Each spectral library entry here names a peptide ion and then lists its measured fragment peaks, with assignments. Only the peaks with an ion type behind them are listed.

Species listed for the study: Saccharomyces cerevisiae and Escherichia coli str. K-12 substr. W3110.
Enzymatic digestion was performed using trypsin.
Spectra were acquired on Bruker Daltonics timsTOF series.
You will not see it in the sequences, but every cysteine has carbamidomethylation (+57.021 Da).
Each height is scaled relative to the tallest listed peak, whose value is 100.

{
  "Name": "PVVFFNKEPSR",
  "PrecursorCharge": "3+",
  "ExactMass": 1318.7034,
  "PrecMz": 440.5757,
  "peak_list": [[245.126, 9, "y2-NH3+"], [296.196, 7, "b3+"], [357.177, 9, "y6-NH3++"], [359.203, 100, "y3+"], [470.230, 16, "y4-H2O+"], [488.247, 19, "y4+"], [616.338, 43, "y5+"], [730.384, 51, "y6+"], [877.453, 63, "y7+"], [1024.509, 9, "y8+"]]
}
Probability correct: 99%

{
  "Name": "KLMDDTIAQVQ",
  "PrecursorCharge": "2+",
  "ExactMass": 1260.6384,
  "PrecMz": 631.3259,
  "peak_list": [[246.144, 20, "y2+"], [460.257, 12, "a4+"], [488.254, 13, "b4+"], [622.815, 13, "parent-NH3++"], [686.315, 16, "b6-H2O+"], [704.328, 41, "b6+"], [817.404, 57, "b7+"], [870.435, 14, "b8-H2O+"], [888.454, 44, "b8+"], [1016.503, 100, "b9+"], [1115.576, 13, "b10+"]]
}
Probability correct: 99%